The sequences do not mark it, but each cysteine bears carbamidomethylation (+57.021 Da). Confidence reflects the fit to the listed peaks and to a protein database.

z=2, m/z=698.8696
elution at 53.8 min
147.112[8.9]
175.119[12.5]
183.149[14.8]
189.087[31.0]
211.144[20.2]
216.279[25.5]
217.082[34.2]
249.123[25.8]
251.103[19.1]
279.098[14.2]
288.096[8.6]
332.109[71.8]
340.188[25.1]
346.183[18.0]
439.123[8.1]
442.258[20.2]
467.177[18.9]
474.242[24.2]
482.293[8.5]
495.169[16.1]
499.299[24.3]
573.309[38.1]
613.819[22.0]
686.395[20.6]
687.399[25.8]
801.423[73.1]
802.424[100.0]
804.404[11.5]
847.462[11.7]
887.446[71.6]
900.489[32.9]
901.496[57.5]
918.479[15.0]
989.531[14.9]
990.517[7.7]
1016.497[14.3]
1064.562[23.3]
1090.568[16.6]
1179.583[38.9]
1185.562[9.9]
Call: GLPLEPGTQVEEK
Est. probability: 90%
Modified residues: none
Bonds covered: 4 of 12
Protein's organism: Bos taurus
Precursor neutral mass: 1395.725 Da
Annotated peaks:
mz,ion
887.446,y8
613.819,y11++
1016.497,y9
147.112,y1
Further peaks fit a co-eluting peptide: SEDYVDIVQGNR (2+, m/z 697.83): y1 175.119, b2 217.082, b3 332.109, y3 346.183, y4 474.242, b4 495.169, y5 573.309, y6 686.395, y7 801.423, y8 900.489

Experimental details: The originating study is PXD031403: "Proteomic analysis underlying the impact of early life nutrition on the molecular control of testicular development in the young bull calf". The sample material stems from Bos taurus. Digestion enzyme: trypsin. MS instrument: Q Exactive | fragmentation: HCD.